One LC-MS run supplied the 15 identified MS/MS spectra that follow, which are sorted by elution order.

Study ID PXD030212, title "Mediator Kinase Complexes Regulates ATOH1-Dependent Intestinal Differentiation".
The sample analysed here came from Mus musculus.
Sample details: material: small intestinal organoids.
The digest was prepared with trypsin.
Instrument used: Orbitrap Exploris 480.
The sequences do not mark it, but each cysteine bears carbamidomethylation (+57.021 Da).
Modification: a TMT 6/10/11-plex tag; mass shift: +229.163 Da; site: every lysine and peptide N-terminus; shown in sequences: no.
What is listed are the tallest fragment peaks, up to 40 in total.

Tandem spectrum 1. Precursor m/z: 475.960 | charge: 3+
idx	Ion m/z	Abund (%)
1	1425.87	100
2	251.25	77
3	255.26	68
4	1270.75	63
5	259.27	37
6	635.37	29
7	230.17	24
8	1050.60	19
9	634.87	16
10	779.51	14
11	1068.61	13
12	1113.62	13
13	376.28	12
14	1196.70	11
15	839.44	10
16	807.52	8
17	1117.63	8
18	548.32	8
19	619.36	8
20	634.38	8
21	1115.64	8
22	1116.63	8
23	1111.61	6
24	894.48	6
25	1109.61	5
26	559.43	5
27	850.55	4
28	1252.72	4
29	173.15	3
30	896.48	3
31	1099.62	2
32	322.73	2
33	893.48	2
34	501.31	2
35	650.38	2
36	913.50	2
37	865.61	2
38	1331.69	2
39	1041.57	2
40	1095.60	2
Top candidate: KGYAGDK (strong)
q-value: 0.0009
Neutral mass: 1424.858 Da
Order not shown by the fragments: G5-D6
Peak assignments: 230.17 [intact tag]; 322.73 [b2++]; 376.28 [y1]; 548.32 [y3]; 559.43 [a1]; 619.36 [y4]; 779.51 [a3]; 807.52 [b3]; 839.44 [y6]; 1050.60 [b6]; 1425.87 [prec]

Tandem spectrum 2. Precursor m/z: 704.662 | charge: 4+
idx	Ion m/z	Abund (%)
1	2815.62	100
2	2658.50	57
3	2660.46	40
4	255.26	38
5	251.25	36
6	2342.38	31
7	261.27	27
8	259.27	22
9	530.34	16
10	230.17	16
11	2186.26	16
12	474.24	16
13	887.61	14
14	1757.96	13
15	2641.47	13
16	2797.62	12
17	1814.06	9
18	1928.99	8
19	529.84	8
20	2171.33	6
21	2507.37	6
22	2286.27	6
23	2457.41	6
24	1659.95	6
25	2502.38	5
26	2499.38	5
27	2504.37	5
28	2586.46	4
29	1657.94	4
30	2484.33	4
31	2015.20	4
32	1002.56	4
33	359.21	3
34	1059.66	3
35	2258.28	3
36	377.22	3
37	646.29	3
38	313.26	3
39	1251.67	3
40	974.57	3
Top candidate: EDGNKPGKEDGNKPGK (strong)
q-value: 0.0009
Neutral mass: 2814.619 Da
Order not shown by the fragments: G3-N4, P6-D10, G11-N12, P14-K16
Peak assignments: 230.17 [intact tag]; 359.21 [b1]; 474.24 [b2]; 529.84 [y6++]; 530.34 [y3]; 887.61 [y4]; 1002.56 [b5]; 1757.96 [b10]; 1814.06 [y11]; 1928.99 [b12]; 2171.33 [y12]; 2258.28 [a13]; 2286.27 [b13]; 2342.38 [y14]; 2457.41 [y15]; 2815.62 [prec]

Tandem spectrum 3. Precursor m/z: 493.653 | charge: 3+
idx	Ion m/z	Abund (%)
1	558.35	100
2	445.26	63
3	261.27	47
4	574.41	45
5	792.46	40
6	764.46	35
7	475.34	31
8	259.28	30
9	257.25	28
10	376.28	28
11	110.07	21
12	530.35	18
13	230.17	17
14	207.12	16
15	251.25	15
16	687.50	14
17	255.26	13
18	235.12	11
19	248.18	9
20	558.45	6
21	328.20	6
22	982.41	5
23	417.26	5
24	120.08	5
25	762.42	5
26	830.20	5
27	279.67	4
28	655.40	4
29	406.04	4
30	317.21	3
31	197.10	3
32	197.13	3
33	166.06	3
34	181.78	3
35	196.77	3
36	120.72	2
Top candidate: SQIPHIVVK (very strong)
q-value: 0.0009
Neutral mass: 1477.937 Da
Order not shown by the fragments: none
Peak assignments: 110.07 [imm. H]; 207.12 [int(PH-CO)]; 230.17 [intact tag]; 235.12 [int(PH)]; 317.21 [b1]; 376.28 [y1]; 417.26 [a2]; 445.26 [b2]; 475.34 [y2]; 530.35 [a3]; 558.35 [b3]; 574.41 [y3]; 655.40 [b4]; 687.50 [y4]; 764.46 [a5]; 792.46 [b5]

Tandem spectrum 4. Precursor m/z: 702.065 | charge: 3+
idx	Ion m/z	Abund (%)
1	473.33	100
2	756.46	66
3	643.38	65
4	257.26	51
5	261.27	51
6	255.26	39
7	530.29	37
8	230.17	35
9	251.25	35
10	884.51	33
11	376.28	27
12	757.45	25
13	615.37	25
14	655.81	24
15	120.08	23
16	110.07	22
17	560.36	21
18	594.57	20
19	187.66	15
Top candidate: WNLLQQQTTTTSPK (very strong)
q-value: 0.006
Neutral mass: 2103.173 Da
Order not shown by the fragments: W1-N2, Q6-T11
Peak assignments: 230.17 [intact tag]; 376.28 [y1]; 473.33 [y2]; 530.29 [b2]; 560.36 [y3]; 643.38 [b3]; 756.46 [b4]; 884.51 [b5]

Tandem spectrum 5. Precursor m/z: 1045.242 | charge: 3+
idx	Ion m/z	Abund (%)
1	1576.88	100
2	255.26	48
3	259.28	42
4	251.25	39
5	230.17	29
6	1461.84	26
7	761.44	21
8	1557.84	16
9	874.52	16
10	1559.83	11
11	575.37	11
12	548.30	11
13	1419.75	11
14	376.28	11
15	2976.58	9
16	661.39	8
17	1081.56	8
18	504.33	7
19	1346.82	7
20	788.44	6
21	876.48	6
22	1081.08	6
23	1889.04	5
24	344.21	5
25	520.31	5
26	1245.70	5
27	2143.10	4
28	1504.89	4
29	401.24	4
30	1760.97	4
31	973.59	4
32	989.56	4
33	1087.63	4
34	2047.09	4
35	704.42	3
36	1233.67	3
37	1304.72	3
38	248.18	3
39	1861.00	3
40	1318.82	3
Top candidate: NGFIQSLKDDPSQSANVLGEAQK (very strong)
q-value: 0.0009
Neutral mass: 3132.704 Da
Order not shown by the fragments: Q5-S6, P11-S12, S14-A15
Peak assignments: 230.17 [intact tag]; 344.21 [b1]; 376.28 [y1]; 401.24 [b2]; 504.33 [y2]; 520.31 [a3]; 548.30 [b3]; 575.37 [y3]; 661.39 [b4]; 704.42 [y4]; 761.44 [y5]; 874.52 [y6]; 876.48 [b6]; 973.59 [y7]; 989.56 [b7]; 1081.08 [b16++]; 1087.63 [y8]; 1245.70 [y10]; 1318.82 [a8]; 1346.82 [b8]; 1461.84 [b9]; 1557.84 [y13]; 1576.88 [b10]; 1760.97 [b12]; 1889.04 [b13]; 2047.09 [b15]; 2143.10 [b16-H2O]

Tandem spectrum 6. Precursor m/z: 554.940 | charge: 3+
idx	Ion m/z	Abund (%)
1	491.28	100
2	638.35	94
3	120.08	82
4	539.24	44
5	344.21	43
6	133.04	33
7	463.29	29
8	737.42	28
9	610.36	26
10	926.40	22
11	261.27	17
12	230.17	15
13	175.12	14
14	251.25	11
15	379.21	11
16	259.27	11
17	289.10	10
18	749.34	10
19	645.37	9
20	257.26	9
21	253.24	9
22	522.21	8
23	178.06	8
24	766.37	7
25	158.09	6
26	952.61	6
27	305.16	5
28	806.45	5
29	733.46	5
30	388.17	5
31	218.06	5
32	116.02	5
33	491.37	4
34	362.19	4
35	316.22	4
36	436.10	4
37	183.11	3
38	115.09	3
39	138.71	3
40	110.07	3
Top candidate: NFFVCQVCGFR (very strong)
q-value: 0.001
Neutral mass: 1661.798 Da
Order not shown by the fragments: Q6-V7, G9-F10
Peak assignments: 120.08 [imm. F]; 133.04 [imm. C(cam)]; 158.09 [y1-NH3]; 175.12 [y1]; 218.06 [int(CG)]; 230.17 [intact tag]; 289.10 [int(CQ)]; 305.16 [y2-NH3]; 316.22 [a1]; 344.21 [b1]; 362.19 [y3-NH3]; 379.21 [y3]; 388.17 [int(VCQ)]; 463.29 [a2]; 491.28 [b2]; 522.21 [y4-NH3]; 539.24 [y4]; 610.36 [a3]; 638.35 [b3]; 737.42 [b4]; 749.34 [y6-NH3]; 766.37 [y6]; 926.40 [y7]

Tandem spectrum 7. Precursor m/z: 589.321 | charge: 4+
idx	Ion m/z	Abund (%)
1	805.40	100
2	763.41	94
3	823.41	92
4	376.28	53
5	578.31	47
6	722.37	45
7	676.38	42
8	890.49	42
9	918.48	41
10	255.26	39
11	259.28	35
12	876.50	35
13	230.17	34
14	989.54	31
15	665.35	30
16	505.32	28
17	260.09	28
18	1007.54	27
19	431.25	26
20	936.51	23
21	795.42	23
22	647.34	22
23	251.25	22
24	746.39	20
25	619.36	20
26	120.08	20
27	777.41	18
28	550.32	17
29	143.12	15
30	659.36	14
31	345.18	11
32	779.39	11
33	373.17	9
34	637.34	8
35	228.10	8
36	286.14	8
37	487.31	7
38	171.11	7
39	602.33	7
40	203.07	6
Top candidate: GGSFSGTLAVSDGLLSGNEK (very strong)
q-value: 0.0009
Neutral mass: 2353.255 Da
Order not shown by the fragments: G1-S3, L8-A9, V10-L14
Peak assignments: 120.08 [imm. F]; 143.12 [int(AV-CO)]; 171.11 [int(AV)]; 203.07 [int(SD)]; 230.17 [intact tag]; 260.09 [int(SDG)]; 286.14 [int(DGL)]; 373.17 [int(AVSD)]; 376.28 [y1]; 431.25 [b3]; 487.31 [y2-H2O]; 505.32 [y2]; 550.32 [a4]; 578.31 [b4]; 602.33 [y3-NH3]; 619.36 [y3]; 647.34 [b5-H2O]; 659.36 [y4-NH3]; 665.35 [b5]; 676.38 [y4]; 722.37 [b6]; 746.39 [y5-NH3]; 763.41 [y5]; 795.42 [a7]; 805.40 [b7-H2O]; 823.41 [b7]; 876.50 [y6]; 918.48 [b8-H2O]; 1007.54 [b9]

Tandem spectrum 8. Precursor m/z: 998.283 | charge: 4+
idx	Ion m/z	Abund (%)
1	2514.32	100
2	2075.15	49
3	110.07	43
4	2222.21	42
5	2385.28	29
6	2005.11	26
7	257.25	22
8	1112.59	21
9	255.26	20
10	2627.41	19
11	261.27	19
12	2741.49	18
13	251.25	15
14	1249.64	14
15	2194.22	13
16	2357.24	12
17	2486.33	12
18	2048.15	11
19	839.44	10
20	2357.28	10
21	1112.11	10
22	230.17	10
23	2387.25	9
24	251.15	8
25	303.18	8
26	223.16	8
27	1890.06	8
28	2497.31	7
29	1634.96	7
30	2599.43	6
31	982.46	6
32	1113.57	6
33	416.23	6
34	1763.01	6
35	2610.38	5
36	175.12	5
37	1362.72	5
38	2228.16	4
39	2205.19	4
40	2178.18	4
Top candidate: ADNKFNKEQQNAFYEILHLPNLNEEQR (strong)
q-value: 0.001
Neutral mass: 3989.103 Da
Order not shown by the fragments: A1-D2, N3-E8, Q10-N11, A12-F13, Y14-I16, H18-E25
Peak assignments: 110.07 [imm. H]; 175.12 [y1]; 230.17 [intact tag]; 303.18 [y2]; 416.23 [b2]; 982.46 [y8-NH3]; 1112.11 [b13++]; 1249.64 [y10]; 1362.72 [y11]; 1634.96 [b8]; 1763.01 [b9]; 2005.11 [b11]; 2205.19 [b13-H2O]; 2497.31 [b15-H2O]; 2610.38 [b16-H2O]; 2741.49 [b17]

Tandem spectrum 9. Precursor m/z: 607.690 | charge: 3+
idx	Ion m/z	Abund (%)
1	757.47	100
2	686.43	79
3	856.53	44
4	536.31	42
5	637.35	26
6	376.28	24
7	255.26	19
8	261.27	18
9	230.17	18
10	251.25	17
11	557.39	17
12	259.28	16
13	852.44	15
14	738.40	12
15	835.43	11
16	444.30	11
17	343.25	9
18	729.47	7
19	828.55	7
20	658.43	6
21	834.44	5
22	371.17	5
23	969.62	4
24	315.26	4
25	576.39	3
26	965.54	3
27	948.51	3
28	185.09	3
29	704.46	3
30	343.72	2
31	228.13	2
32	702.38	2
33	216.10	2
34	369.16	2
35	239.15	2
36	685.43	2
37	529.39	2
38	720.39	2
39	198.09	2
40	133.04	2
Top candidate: ITLEAVLNTTCK (very strong)
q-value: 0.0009
Neutral mass: 1820.048 Da
Order not shown by the fragments: none
Peak assignments: 133.04 [imm. C(cam)]; 198.09 [int(NT-H2O)]; 216.10 [int(NT)]; 228.13 [int(LN)]; 230.17 [intact tag]; 315.26 [a1]; 343.25 [b1]; 376.28 [y1]; 444.30 [b2]; 529.39 [a3]; 536.31 [y2]; 557.39 [b3]; 637.35 [y3]; 658.43 [a4]; 686.43 [b4]; 720.39 [y4-H2O]; 729.47 [a5]; 738.40 [y4]; 757.47 [b5]; 834.44 [y5-H2O]; 835.43 [y5-NH3]; 852.44 [y5]; 856.53 [b6]; 948.51 [y6-NH3]; 969.62 [b7]

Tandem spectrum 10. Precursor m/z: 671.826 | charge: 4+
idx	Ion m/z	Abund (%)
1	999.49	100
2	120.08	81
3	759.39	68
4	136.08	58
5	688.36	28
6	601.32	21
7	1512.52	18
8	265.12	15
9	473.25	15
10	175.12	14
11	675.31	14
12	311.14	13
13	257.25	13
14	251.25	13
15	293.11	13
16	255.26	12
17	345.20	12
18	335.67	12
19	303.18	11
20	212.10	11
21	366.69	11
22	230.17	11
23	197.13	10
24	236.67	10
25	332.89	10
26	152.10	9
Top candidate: DQQSAFYEILNM(ox)PNLNEEQR (strong)
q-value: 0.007
Neutral mass: 2683.275 Da
Order not shown by the fragments: F6-M12, P13-L15, N16-E18
Peak assignments: 120.08 [imm. F]; 136.08 [imm. Y]; 175.12 [y1]; 230.17 [intact tag]; 265.12 [int(YE-CO)]; 293.11 [int(YE)]; 303.18 [y2]; 311.14 [int(FY)]; 345.20 [b1]; 473.25 [b2]; 601.32 [b3]; 675.31 [y5]; 688.36 [b4]; 759.39 [b5]; 999.49 [y8]

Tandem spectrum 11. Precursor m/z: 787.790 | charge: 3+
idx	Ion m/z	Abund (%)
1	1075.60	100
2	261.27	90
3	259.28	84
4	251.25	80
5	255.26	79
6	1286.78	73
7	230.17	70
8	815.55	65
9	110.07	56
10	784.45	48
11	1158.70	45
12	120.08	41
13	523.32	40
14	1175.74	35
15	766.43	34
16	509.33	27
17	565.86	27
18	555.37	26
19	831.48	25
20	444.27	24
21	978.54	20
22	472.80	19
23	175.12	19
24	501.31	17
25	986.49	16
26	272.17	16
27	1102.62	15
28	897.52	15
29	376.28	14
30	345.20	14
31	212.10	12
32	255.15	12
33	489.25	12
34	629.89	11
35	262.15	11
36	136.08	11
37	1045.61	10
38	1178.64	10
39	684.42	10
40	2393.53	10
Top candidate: LKDETLQPFFEGLLPR (very strong)
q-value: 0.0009
Neutral mass: 2360.348 Da
Order not shown by the fragments: L1-D3, G12-L14
Peak assignments: 120.08 [imm. F]; 175.12 [y1]; 230.17 [intact tag]; 255.15 [y2-NH3]; 272.17 [y2]; 472.80 [b4++]; 523.32 [b5++]; 555.37 [y5]; 684.42 [y6]; 815.55 [b3]; 831.48 [y7]; 978.54 [y8]; 1045.61 [b5]; 1075.60 [y9]; 1158.70 [b6]; 1286.78 [b7]

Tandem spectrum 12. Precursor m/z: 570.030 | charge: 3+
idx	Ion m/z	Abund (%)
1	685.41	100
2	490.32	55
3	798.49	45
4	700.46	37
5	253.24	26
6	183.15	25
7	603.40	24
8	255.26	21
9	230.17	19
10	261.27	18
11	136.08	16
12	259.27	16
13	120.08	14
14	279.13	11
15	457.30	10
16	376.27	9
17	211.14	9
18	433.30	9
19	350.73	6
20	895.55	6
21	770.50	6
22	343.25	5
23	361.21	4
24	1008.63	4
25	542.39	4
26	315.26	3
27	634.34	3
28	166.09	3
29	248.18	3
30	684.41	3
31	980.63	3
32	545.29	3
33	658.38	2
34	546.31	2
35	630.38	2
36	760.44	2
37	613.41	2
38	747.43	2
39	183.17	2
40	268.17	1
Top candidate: INIDIPLPLGGK (very strong)
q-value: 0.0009
Neutral mass: 1707.068 Da
Order not shown by the fragments: I3-D4
Peak assignments: 183.15 [int(IP-CO)]; 211.14 [int(IP)]; 230.17 [intact tag]; 268.17 [int(PLG)]; 315.26 [a1]; 343.25 [b1]; 350.73 [y5++]; 376.27 [y1]; 433.30 [y2]; 457.30 [b2]; 490.32 [y3]; 542.39 [a3]; 603.40 [y4]; 685.41 [b4]; 700.46 [y5]; 770.50 [a5]; 798.49 [b5]; 895.55 [b6]; 980.63 [a7]; 1008.63 [b7]

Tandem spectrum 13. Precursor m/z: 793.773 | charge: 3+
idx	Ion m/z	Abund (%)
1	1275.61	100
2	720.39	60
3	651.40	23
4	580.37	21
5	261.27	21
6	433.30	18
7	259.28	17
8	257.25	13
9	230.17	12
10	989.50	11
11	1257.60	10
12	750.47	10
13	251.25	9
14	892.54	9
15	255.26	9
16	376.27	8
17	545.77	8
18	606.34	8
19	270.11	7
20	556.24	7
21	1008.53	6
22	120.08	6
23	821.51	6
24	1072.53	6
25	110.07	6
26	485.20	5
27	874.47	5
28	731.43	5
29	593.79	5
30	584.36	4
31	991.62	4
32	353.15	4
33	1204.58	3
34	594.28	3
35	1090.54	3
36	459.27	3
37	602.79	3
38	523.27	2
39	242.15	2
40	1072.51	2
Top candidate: QTFNPGDTNALVAAVAFGK (very strong)
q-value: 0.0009
Neutral mass: 2378.297 Da
Order not shown by the fragments: Q1-T2, P5-G6
Peak assignments: 120.08 [imm. F]; 230.17 [intact tag]; 242.15 [int(VAA)]; 270.11 [int(PGD)]; 376.27 [y1]; 433.30 [y2]; 459.27 [b2]; 485.20 [int(PGDTN)]; 556.24 [int(PGDTNA)]; 580.37 [y3]; 606.34 [b3]; 651.40 [y4]; 720.39 [b4]; 750.47 [y5]; 821.51 [y6]; 874.47 [b6]; 892.54 [y7]; 989.50 [b7]; 991.62 [y8]; 1072.53 [b8-H2O]; 1090.54 [b8]; 1204.58 [b9]; 1257.60 [b10-H2O]; 1275.61 [b10]

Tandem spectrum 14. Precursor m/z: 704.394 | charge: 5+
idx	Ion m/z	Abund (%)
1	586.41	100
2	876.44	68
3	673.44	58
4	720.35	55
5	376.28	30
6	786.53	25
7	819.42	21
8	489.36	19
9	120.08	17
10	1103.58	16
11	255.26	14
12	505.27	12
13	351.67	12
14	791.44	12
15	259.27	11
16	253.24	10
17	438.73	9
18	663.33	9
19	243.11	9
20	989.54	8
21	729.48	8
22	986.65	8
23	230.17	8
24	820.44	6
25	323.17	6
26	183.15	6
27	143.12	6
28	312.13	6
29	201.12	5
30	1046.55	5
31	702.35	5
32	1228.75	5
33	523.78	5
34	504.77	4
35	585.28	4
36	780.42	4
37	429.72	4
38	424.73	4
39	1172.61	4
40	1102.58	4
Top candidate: GSMGTGVGLGGFGGAGVGGITAVTVNQSLLSPLK (strong)
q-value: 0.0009
Neutral mass: 3516.934 Da
Order not shown by the fragments: G1-M3, G4-T5, F12-V25, N26-Q27, S28-L29
Peak assignments: 120.08 [imm. F]; 201.12 [int(VT)]; 230.17 [intact tag]; 243.11 [int(NQ)]; 376.28 [y1]; 489.36 [y2]; 505.27 [b3]; 586.41 [y3]; 663.33 [b5]; 673.44 [y4]; 702.35 [b6-H2O]; 720.35 [b6]; 786.53 [y5]; 819.42 [b7]; 876.44 [b8]; 986.65 [y7]; 989.54 [b9]; 1046.55 [b10]; 1103.58 [b11]; 1228.75 [y9]

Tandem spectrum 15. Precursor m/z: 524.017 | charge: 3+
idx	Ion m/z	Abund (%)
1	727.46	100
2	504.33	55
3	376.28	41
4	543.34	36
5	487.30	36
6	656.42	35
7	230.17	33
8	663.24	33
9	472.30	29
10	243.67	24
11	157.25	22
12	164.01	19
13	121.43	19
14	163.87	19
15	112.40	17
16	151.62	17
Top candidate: LEALAILLQK (very strong)
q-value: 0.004
Neutral mass: 1569.029 Da
Order not shown by the fragments: L1-E2
Peak assignments: 230.17 [intact tag]; 376.28 [y1]; 472.30 [b2]; 504.33 [y2]; 543.34 [b3]; 656.42 [b4]; 727.46 [b5]